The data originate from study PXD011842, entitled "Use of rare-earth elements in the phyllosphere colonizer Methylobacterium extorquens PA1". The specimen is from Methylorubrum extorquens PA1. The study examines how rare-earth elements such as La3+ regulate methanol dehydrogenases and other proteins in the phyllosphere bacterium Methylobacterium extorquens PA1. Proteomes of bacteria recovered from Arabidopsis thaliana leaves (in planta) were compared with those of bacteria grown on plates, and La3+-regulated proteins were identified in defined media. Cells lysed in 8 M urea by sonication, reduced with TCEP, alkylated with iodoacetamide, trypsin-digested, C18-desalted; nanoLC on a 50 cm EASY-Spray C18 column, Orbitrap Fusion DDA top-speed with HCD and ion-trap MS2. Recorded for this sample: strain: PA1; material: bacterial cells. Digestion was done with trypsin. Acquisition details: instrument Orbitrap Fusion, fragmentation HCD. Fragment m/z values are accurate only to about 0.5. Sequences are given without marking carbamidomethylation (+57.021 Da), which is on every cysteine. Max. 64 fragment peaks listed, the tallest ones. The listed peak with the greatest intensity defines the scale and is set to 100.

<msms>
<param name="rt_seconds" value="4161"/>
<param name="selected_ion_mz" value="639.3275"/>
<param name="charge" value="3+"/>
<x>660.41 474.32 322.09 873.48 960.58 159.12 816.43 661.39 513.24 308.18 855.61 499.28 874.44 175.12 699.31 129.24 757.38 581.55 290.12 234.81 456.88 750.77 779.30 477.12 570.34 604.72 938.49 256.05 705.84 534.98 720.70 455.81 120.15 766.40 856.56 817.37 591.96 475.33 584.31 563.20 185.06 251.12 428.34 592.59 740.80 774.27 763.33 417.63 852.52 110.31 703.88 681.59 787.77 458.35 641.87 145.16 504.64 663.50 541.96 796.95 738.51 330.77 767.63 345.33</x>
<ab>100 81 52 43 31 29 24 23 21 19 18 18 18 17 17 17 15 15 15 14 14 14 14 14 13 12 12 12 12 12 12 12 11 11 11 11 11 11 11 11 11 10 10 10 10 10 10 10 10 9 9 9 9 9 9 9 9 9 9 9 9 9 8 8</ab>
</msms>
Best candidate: GIHYIDVGTSGGVWGLER (prob. 0.99)
Modified residues: none; Chemical formula: C86H130N24O26; Precursor error: +1.0 ppm; Matched intensity: 45%; Neutral mass: 1914.961 Da; Stretches of unproven order: G1-H3, Y4-I5, V7-T9, G12-V13, G15-E17
Ion assignments:
y1 +R: 175.12
y4 +GLE: 474.32
y5 +W: 660.41
y7 +GV: 816.43
y8 +G: 873.48
y9 +S: 960.58
b3 +GIH: 308.18
b5 +YI: 584.31
b6 +D: 699.31
b9-18: 938.49
b11-18(2+): 541.96
b12-18(2+): 570.34
immonium W: 159.12
y4 M+1: 475.33
y5 M+1: 661.39
y7 M+1: 817.37
y8 M+1: 874.44